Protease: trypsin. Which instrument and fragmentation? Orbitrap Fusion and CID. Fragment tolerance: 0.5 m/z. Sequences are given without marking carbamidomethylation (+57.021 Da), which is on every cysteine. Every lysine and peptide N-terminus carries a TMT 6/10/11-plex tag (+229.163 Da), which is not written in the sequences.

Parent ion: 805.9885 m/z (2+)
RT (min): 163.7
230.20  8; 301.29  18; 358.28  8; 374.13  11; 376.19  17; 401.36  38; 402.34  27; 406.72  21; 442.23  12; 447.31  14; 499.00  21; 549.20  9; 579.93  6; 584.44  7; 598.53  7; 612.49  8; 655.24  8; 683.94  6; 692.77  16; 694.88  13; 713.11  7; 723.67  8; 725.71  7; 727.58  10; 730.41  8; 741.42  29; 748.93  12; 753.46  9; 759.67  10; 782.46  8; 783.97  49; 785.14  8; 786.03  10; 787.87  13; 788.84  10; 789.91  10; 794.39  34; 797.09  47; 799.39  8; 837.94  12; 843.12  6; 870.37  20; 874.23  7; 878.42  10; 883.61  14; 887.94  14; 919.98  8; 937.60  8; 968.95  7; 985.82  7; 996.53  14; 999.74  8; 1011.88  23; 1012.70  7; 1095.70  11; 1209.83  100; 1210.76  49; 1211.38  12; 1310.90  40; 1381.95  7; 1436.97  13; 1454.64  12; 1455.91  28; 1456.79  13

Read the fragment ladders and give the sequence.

The 2+ precursor at m/z 805.9885 corresponds to a neutral mass of 1609.962 Da.

In the y series, reading runs from the C-terminus and begins at water plus a proton (19.018):
y(n) 401.36: +382.34 = an open gap
y(n) 999.74: +598.38 = an open gap
y(n) 1209.83: +210.09 = a gap that may be L/I + P (this step gives no order)
y(n) 1310.90: +101.07 = T
Beyond the last y ion, up to the whole peptide (MH+): 300.07 = A with the terminal +229.16

We read the b series from the N-terminus, starting from a proton (1.007):
b1 301.29: +300.28 = A with the terminal +229.16
b2 402.34: +101.05 = T
b4 612.49: +210.15 = a gap that may be L/I + P (this step gives no order)
b5 741.42: +128.93 = E
b7 883.61: +142.19 = perhaps A + A
b8 996.53: +112.92 = L/I
b9 1095.70: +99.17 = V
b(n) 1436.97: +341.27 = an open gap
Subtract the last b ion from the whole peptide (MH+, less water): 155.99 = R

Across the two ladders, b 1095.70 to the complement of y 401.36: 114.92 = D
Across the two ladders, b 1436.97 to the complement of y 401.36: 226.35 = a gap that may be E + P, or L/I + L/I (this step gives no order)

Partial sequence: AT[210.15]E[142.19]LVD[226.35]R. L = Leu or Ile.

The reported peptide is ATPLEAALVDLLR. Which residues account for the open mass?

- PL: calculated 210.137, observed 210.15
- AA: calculated 142.074, observed 142.19
- LL: calculated 226.168, observed 226.35
Calculated mass 1609.961 Da; observed 1609.962 Da.

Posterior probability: 0.99
Fragment matches: 1209.83 = y11, 797.09 = precursor-18^2+, 1310.90 = y12, 401.36 = y3, 741.42 = b5, 402.34 = b2, 301.29 = b1, 883.61 = b7, 996.53 = b8, 1436.97 = b12, 1095.70 = b9, 612.49 = b4, 782.46 = y7-17, 999.74 = y9, 584.44 = a4, 598.53 = y5-17